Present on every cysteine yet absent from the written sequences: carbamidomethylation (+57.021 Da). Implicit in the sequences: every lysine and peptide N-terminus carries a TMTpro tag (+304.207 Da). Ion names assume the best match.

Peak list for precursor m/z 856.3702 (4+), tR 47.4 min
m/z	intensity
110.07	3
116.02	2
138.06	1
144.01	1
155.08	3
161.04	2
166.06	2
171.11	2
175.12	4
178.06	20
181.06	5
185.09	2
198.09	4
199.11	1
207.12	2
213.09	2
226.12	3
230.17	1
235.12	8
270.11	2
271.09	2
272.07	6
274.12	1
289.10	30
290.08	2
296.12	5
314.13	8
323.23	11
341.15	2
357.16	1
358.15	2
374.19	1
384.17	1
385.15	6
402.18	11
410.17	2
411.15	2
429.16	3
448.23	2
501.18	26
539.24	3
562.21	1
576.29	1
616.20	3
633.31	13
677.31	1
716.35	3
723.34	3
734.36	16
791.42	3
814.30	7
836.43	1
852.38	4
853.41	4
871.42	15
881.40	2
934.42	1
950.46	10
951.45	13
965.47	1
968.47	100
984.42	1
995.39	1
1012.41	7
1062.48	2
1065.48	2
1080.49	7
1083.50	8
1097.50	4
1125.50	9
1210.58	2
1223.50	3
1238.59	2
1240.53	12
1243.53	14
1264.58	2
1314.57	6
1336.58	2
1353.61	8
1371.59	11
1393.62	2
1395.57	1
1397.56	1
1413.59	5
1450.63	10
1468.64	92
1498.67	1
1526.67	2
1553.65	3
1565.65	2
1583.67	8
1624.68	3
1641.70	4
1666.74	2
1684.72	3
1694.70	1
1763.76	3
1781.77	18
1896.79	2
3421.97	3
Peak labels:
immonium H 110.07
internal PG 155.08
internal PT-CO 171.11
y1 175.12
internal DP-CO 185.09
internal PT 199.11
internal PH-CO 207.12
internal DP 213.09
internal PGA 226.12
internal PH 235.12
internal DPG 270.11
internal CE-H2O 272.07
internal LC 274.12
internal QC 289.10
internal CE 290.08
internal DPT-H2O 296.12
internal DPT 314.13
internal DPGA 341.15
internal QLC 402.18
internal DPTD 429.16
y3 448.23
internal PGACD 501.18
internal PTDPGA 539.24
y4 576.29
y5 633.31
y6-H2O 716.35
y6 734.36
y7-H2O 853.41
y7 871.42
y8-H2O 950.46
y8-NH3 951.45
y8 968.47
y9-H2O 1065.48
y9 1083.50
y10 1243.53
y11 1314.57
y12 1371.59
b22++ 1395.57
b9 1413.59
y13-H2O 1450.63
y13 1468.64
a10 1498.67
b10 1526.67
y14-H2O 1565.65
y14 1583.67
b26++ 1624.68
b11 1641.70
y15 1684.72
y16-H2O 1763.76
y16 1781.77
y17 1896.79
Putative IDs:
- CQLCECSGNIDPTDPGACDPHTGQCLR: 0.99
Modified residues: only the fixed ones
Formula: C129[13C]7H217N41[15N]2O50S5
Monoisotopic mass: 3421.4539 Da
Error: -0.6 ppm
Share of listed intensity explained: 75%
Bond coverage: 17 of 26
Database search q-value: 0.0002
Protein's organism: Rattus norvegicus
Measured neutral mass: 3421.452 Da
Stretches of unproven order: C1-N9, C25-L26

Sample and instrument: The specimen is from Rattus norvegicus. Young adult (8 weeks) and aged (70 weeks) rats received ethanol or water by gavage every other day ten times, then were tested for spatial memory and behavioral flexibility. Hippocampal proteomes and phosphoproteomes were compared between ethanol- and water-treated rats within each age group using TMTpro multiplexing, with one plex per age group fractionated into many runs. enzyme=trypsin. Run on Q Exactive HF.